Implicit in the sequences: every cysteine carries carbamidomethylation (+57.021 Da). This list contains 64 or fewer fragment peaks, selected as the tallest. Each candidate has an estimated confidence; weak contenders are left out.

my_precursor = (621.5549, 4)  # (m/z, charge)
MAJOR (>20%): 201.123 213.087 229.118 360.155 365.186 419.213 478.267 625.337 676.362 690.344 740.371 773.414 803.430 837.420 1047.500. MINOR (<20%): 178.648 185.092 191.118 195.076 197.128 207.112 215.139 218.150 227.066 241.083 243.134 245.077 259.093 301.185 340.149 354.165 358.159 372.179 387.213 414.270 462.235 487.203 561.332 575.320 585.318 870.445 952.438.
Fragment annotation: 218.15 is y2 +AK, 365.19 is y3 +M[+15.9949], 478.27 is y4 +I, 625.34 is y5 +F, 740.37 is y6 +D, 837.42 is y7 +P, 419.21 is y7^2, 952.44 is y8 +D, 462.24 is b4, 575.32 is b5 +I, 690.34 is b6 +D, 803.43 is b7 +I, 1047.50 is b9 +ED, 201.12 is y2-NH3, 301.19 is y3-CH4SO, 414.27 is y4-CH4SO, 676.36 is y6-CH4SO, 387.21 is y7-CH4SO^2, 191.12 is a2, 185.09 is DP-CO internal, 213.09 is DP internal, 215.14 is IE-CO internal, 227.07 is ED-H2O internal, 229.12 is DI internal, 241.08 is EE-H2O internal, 243.13 is IE internal, 245.08 is ED internal, 259.09 is EE internal, 340.15 is DIE-H2O internal, 354.17 is LEE-H2O internal, 358.16 is DIE internal, 360.16 is PDF internal, 372.18 is LEE internal, 487.20 is EDLE internal
What it could be:
* AFKDIDIEDLEELDPDFIM[+15.9949]AK: 99%
PTMs: oxidation on M19 | Monoisotopic mass: 2482.1825 Da | Error: +3.2 ppm | Intensity explained: 90% | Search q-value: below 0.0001 | Protein: Eukaryotic translation initiation factor 3 subunit A (EIF3A, Q14152) | Taxon: Homo sapiens | Precursor neutral mass: 2482.190 Da

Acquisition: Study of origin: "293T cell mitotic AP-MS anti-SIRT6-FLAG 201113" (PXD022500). The analysed material came from Homo sapiens. Paclitaxel-arrested 293T cells lysed, anti-FLAG immunoprecipitation, SDS-PAGE, in-gel tryptic digestion; nano-LC C18 120 min gradient, Q Exactive HF-X DDA, ion trap CID MS/MS; Sequest HT/Proteome Discoverer and SAINT scoring. Experimental condition: strain: HEK293T; material: cells; treatment: paclitaxel (mitotic arrest); time: mitosis; medium: DMEM with 10% fetal bovine serum; extract: anti-FLAG immunoprecipitation, in-gel digest. Proteins were cut into peptides with trypsin. Peptides were fragmented with HCD.